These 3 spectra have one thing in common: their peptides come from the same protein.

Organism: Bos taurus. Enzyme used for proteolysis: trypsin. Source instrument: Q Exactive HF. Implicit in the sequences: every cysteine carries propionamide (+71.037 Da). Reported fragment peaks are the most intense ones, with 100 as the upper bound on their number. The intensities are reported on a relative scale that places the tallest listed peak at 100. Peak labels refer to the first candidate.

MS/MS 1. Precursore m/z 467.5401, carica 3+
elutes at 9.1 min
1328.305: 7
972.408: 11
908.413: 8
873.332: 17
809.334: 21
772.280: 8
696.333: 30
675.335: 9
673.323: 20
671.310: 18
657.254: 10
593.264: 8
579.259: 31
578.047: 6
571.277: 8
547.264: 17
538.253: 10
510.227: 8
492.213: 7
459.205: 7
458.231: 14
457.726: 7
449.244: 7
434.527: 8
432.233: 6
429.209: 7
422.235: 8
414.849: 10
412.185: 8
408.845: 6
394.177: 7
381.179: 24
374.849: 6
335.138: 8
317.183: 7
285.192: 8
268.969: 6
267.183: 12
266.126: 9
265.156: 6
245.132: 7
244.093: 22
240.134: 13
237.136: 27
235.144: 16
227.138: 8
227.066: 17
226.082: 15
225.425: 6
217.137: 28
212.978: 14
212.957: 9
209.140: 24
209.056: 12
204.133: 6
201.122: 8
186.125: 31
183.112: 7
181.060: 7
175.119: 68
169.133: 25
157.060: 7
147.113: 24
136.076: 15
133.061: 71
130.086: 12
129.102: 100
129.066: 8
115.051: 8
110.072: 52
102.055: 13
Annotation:
immonium E	102.06
y_1-H2O	129.10
y_1-NH3	130.09
y_1	147.11
b_2-H2O	226.08
b_2-NH3	227.07
b_2	244.09
y_3-CH4SO	317.18
y_3	381.18
b_4-NH3	412.19
b_4	429.21
y_4-H2O	492.21
y_4	510.23
y_10-CH4SO(2+)	547.26
y_10(2+)	579.26
y_5	657.25
y_6	772.28
y_7-CH4SO	809.33
y_7	873.33
y_8	972.41
What it could be:
1. DQGKVTDM[Oxidation]ESM[Oxidation]K (almost certain)

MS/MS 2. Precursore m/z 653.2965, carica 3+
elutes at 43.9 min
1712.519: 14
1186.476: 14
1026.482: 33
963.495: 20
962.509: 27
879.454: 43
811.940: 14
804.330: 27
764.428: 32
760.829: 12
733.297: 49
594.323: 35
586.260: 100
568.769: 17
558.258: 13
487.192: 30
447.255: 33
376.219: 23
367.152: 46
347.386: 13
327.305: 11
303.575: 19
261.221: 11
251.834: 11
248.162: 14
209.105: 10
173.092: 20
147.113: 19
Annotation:
y_1	147.11
int. AT	173.09
b_2	209.11
y_2	248.16
b_6(2+)	367.15
y_4	376.22
y_5	447.26
b_4	487.19
y_11-H2O(2+)	568.77
b_5	586.26
y_6	594.32
b_6	733.30
y_8	764.43
b_7	804.33
y_9	879.45
y_10	1026.48
What it could be:
1. HADYVM[Oxidation]AQM[Oxidation]DGLFAGATK (almost certain)

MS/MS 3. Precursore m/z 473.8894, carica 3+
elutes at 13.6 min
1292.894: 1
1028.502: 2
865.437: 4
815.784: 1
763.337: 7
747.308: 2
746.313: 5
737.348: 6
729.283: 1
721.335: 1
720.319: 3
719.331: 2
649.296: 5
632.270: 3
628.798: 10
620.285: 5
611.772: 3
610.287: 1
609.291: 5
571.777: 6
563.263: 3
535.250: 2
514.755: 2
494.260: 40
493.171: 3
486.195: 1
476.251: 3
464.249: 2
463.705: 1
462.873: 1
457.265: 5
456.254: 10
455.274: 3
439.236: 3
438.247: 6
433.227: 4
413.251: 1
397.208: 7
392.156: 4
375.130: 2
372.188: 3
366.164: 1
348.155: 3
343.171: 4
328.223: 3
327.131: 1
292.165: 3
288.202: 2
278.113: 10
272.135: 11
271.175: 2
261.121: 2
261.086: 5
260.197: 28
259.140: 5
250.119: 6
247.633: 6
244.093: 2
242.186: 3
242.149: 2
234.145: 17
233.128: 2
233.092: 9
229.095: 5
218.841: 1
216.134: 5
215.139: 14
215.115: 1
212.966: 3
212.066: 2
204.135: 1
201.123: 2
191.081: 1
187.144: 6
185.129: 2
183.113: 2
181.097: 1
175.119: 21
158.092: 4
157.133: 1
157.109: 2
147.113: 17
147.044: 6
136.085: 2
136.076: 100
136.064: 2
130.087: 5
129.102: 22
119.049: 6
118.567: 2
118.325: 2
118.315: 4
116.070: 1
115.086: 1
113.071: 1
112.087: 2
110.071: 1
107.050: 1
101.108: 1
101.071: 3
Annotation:
immonium Q	101.07
immonium K	101.11
y_1-H2O	129.10
y_1-NH3	130.09
immonium Y	136.08
y_1	147.11
y_2-H2O	216.13
y_2	234.15
int. QD	244.09
y_4(2+)	247.63
a_2	250.12
b_2-NH3	261.09
b_2	278.11
int. YK	292.17
int. PYS	348.16
int. KQD	372.19
b_3-NH3	375.13
b_3	392.16
y_3	397.21
y_7(2+)	433.23
b_7(2+)	463.71
y_4-H2O	476.25
y_4	494.26
y_8(2+)	514.76
int. YKQD	535.25
y_9-NH3(2+)	563.26
y_9(2+)	571.78
y_5	609.29
y_10-NH3(2+)	620.29
y_10(2+)	628.80
y_6-H2O	719.33
y_6-NH3	720.32
y_6	737.35
y_7	865.44
y_8	1028.50
What it could be:
1. YNNYKQDPYSK (almost certain)

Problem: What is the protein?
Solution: Phospholipase B-like 1 (PLBD1, Q9GL30).

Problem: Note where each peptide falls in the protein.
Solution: HADYVMAQMDGLFAGATK (158-175), DQGKVTDMESMK (437-448), YNNYKQDPYSK (453-463).

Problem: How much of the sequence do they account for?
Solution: 8% coverage, from 41 of 545 residues.